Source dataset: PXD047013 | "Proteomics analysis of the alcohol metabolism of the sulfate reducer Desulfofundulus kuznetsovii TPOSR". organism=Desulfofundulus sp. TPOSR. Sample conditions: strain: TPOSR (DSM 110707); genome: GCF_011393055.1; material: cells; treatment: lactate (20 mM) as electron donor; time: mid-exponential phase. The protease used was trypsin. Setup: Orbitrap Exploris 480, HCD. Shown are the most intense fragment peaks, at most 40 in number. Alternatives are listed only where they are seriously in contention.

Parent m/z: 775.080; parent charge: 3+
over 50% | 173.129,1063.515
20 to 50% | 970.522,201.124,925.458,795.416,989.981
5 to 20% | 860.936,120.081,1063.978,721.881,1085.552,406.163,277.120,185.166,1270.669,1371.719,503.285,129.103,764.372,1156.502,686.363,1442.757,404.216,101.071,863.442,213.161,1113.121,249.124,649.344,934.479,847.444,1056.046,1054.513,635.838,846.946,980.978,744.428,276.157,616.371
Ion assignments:
  649.344 y5
  764.372 y6 +D
  863.442 y7 +V
  934.479 y8 +A
  846.946 y15^2
  1056.046 y19^2
  213.161 b2 +VL
  185.166 a2
  101.071 immonium Q
  120.081 immonium F
  847.444 y15^2 M+1
Top candidate: VLTAM(+15.99)VTPFGKDLAVDFQQAR, 0.90
Formula: C104H167N27O31S
Calculated monoisotopic mass: 2322.2042 Da
Backbone bonds with an ion: 6 of 20
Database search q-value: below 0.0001
Protein match: 4-hydroxy-tetrahydrodipicolinate synthase (dapA, A0A1M6B6J5)
Precursor neutral mass: 2322.218 Da
Stretches of unproven order: V1-L2, T3-V6, T7-L13, F17-R21
Probable second peptide in the scan: TVFEEMFATGKDPEQIVQEK (3+, m/z 776.05): b2 201.124, y2 276.157, y3 404.216, y4 503.285, y5 616.371, y6 744.428, y8 970.522, y9 1085.552, y11 1270.669, y12 1371.719, y13 1442.757